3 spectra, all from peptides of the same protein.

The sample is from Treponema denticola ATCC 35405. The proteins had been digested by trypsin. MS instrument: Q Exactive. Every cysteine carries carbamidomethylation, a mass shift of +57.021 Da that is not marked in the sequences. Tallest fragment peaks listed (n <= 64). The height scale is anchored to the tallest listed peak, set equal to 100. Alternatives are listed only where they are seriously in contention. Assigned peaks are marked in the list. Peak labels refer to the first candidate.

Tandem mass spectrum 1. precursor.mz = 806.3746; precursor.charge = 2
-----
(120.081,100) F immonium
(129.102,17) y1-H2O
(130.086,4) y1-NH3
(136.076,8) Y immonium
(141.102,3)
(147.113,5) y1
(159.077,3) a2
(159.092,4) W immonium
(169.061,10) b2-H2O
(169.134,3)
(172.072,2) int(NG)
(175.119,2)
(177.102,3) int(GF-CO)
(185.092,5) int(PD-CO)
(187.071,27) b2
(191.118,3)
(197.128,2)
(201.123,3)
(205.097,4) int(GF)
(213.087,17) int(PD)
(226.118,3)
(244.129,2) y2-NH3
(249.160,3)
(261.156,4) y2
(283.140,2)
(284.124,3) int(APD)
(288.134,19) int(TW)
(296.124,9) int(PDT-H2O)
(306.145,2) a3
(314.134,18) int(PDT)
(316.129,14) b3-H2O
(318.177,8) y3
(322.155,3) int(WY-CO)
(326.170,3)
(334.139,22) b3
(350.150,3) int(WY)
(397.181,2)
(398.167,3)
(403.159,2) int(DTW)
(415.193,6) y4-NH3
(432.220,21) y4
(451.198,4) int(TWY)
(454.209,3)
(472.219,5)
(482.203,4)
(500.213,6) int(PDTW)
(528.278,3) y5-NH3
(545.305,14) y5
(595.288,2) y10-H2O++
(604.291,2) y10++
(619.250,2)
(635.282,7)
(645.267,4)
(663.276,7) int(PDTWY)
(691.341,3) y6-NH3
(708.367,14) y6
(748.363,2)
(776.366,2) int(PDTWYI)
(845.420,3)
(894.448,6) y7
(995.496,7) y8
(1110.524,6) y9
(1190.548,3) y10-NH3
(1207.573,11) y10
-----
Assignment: EGFAPDTWYINGNK
Estimated probability: 0.99
Close rivals: none

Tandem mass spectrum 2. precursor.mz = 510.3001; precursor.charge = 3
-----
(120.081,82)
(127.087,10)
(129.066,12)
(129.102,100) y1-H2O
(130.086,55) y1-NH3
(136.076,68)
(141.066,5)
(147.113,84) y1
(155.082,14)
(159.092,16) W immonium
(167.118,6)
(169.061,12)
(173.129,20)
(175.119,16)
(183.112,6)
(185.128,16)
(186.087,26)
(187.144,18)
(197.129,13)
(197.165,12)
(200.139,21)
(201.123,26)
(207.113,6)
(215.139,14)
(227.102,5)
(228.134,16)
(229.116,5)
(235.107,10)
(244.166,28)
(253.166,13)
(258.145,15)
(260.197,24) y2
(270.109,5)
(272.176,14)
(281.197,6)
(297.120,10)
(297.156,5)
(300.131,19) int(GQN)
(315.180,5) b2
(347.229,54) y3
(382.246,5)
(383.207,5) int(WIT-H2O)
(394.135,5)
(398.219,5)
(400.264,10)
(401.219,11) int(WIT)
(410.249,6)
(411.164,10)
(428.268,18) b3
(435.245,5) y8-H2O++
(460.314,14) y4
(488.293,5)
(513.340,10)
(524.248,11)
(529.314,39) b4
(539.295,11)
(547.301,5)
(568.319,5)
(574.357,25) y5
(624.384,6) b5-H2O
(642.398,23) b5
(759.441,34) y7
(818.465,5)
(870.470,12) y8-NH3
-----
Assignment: KWITLQGQNISLK
Estimated probability: 0.99
Close rivals: none

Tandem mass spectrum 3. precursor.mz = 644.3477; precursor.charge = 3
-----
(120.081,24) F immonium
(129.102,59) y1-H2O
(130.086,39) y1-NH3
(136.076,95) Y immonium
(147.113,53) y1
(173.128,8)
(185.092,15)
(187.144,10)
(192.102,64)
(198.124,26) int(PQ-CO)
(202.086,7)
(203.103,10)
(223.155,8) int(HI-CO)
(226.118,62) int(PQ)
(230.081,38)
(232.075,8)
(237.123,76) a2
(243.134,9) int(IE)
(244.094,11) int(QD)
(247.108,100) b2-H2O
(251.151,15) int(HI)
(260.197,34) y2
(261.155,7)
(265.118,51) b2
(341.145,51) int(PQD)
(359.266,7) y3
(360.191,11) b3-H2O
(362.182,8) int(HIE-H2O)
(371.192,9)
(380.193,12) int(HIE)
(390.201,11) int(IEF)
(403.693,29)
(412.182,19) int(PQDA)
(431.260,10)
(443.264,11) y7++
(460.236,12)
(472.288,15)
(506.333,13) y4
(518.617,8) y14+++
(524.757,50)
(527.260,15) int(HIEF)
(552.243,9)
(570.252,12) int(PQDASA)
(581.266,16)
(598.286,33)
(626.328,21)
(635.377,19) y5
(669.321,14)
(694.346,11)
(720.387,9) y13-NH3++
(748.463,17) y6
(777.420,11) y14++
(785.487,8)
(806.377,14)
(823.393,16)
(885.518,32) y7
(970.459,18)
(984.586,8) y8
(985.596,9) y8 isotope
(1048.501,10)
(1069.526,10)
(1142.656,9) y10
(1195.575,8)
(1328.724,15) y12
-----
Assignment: YTIPQDASAVHIEFVLK
Estimated probability: 0.99
Close rivals: none

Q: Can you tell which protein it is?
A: Lipoprotein (TDE_0139, Q73RF0).

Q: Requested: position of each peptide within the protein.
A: YTIPQDASAVHIEFVLK (126-142), EGFAPDTWYINGNK (387-400), KWITLQGQNISLK (750-762).

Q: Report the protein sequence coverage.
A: Together they cover 44 out of 820 residues (5%).